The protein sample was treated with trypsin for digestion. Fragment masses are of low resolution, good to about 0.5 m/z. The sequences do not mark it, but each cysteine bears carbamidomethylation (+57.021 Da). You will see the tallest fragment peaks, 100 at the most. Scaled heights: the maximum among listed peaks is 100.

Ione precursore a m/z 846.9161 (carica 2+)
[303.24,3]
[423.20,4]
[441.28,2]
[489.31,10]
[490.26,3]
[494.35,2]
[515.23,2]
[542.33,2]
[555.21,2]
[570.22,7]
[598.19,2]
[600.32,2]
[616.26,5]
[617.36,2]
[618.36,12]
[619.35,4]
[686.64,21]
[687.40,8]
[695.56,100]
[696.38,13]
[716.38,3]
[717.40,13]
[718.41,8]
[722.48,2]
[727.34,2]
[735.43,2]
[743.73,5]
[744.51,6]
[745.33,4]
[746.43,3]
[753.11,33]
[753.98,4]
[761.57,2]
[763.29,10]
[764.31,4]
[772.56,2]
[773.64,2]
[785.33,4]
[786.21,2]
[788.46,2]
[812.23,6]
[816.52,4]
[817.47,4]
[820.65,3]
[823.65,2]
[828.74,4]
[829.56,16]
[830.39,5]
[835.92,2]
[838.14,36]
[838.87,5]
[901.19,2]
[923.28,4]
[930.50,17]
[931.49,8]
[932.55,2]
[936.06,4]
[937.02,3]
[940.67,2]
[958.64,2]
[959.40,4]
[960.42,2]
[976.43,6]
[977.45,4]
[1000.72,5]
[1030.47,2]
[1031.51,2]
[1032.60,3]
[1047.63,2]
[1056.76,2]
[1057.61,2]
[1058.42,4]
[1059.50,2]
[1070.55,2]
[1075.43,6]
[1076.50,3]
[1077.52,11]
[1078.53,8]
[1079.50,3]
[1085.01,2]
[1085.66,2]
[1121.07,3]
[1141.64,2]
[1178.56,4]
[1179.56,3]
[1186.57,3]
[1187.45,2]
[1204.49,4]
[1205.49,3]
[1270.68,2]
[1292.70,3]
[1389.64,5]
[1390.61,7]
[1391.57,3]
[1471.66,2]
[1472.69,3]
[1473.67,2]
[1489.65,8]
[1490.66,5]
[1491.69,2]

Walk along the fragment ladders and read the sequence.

The neutral mass of the precursor (m/z 846.9161, 2+) is 1691.818 Da.

The y series is read from the C-terminus and starts from water plus a proton (19.018):
y? 303.24: +284.22 = possibly F + H, or H + M(+15.99), or K/Q + R (order not shown)
y? 489.31: +186.07 = W
y? 618.36: +129.05 = E
y? 717.40: +99.04 = V
y? 816.52: +99.12 = V
y? 930.50: +113.98 = N
y? 1077.52: +147.02 = F
y? 1178.56: +101.04 = T
y? 1292.70: +114.14 = N
y? 1389.64: +96.94 = P
From the final y ion to the whole peptide (MH+): 303.18 = possibly F + R, or M(+15.99) + R (order not shown)

b series (read from the N-terminus; start 1.007, a proton):
b? 616.26: +615.25 = a stretch that the mass alone does not identify
b? 763.29: +147.03 = F
b? 976.43: +213.14 = possibly G + R, or N + V (order not shown)
b? 1075.43: +99.00 = V
b? 1204.49: +129.06 = E
b? 1390.61: +186.12 = W
b? 1489.65: +99.04 = V
From the final b ion to the full peptide (MH+, water subtracted): 185.16 = possibly A + N, or G + K/Q (order not shown)

So far the sequence reads <303.18>PNTFNVVEWV<185.16>, with masses in place of the unread parts.

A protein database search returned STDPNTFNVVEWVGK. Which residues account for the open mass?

Gap 303.18 -> STD (303.107)
Gap 185.16 -> GK (185.116)
Calculated mass 1691.816 Da; observed 1691.818 Da.

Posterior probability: 99%
What each peak is: {"y3": 303.24, "y4": 489.31, "y4 13C": 490.26, "b6": 616.26, "b6 13C": 617.36, "y5": 618.36, "y5 13C": 619.35, "y12++": 695.56, "y6": 717.40, "y13++": 753.11, "b7": 763.29, "b7 13C": 764.31, "y7": 816.52, "precursor-H2O++": 838.14, "y8": 930.50, "y8 13C": 931.49, "b9-NH3": 959.40, "b9-NH3 13C": 960.42, "b9": 976.43, "b9 13C": 977.45, "b10-NH3": 1058.42, "b10": 1075.43, "b10 13C": 1076.50, "y9": 1077.52, "y9 13C": 1078.53, "y10": 1178.56, "y10 13C": 1179.56, "b11-H2O": 1186.57, "b11": 1204.49, "b11 13C": 1205.49, "y11": 1292.70, "y12": 1389.64, "b12": 1390.61, "b12 13C": 1391.57, "b13-NH3": 1472.69, "b13-NH3 13C": 1473.67, "b13": 1489.65, "b13 13C": 1490.66}